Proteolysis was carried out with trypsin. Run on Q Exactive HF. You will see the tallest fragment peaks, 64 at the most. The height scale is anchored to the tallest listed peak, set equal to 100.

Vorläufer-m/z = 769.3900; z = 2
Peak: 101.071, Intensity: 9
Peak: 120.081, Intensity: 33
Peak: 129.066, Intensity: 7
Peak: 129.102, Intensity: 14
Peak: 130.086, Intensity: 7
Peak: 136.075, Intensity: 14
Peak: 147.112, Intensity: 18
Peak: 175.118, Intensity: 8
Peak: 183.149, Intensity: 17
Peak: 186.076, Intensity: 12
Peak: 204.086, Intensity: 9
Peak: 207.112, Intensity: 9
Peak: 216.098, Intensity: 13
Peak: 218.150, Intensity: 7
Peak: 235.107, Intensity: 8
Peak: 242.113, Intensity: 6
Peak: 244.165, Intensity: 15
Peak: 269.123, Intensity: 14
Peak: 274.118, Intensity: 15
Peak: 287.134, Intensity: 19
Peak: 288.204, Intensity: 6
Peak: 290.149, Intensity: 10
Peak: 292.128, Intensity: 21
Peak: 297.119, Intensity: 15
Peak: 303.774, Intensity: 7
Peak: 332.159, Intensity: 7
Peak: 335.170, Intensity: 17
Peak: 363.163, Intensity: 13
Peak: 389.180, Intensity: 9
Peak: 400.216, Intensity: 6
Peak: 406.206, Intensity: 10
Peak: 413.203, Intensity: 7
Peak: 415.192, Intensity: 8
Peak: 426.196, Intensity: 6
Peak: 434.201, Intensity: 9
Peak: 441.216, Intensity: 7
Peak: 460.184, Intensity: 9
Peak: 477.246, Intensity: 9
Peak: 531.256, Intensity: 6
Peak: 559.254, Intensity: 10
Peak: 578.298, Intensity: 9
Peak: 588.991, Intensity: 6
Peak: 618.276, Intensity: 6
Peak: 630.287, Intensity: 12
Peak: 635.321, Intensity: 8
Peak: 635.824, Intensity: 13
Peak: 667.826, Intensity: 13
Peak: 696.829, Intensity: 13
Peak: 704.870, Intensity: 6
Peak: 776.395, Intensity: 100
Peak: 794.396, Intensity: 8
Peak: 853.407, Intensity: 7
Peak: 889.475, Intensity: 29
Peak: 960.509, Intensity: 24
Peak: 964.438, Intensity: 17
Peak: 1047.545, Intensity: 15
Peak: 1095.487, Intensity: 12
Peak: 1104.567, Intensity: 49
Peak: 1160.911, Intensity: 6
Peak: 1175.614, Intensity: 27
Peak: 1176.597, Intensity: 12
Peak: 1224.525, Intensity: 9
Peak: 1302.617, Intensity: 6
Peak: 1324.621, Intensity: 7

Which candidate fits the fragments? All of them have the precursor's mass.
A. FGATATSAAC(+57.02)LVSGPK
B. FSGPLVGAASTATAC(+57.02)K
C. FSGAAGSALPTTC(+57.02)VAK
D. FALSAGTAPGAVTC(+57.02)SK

C
Count of matched b and y ions: 2 for A, 4 for B, 14 for C and 1 for D.

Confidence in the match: 99%
What each peak is:
101.071 internal-GA-CO
120.081 imm(F)
129.066 internal-GA
129.102 y1-H2O
130.086 y1-NH3
147.112 y1
207.112 a2
216.098 internal-SGA
218.150 y2
235.107 b2
274.118 b3-H2O
287.134 internal-SGAA
292.128 b3
335.170 a4
363.163 b4
406.206 a5
434.201 b5
460.184 internal-PTTC(+57.02)
477.246 y4
559.254 internal-PTTC(+57.02)V
578.298 y5
630.287 internal-PTTC(+57.02)VA
776.395 y7
889.475 y8
960.509 y9
1047.545 y10
1104.567 y11
1175.614 y12
1302.617 b14-H2O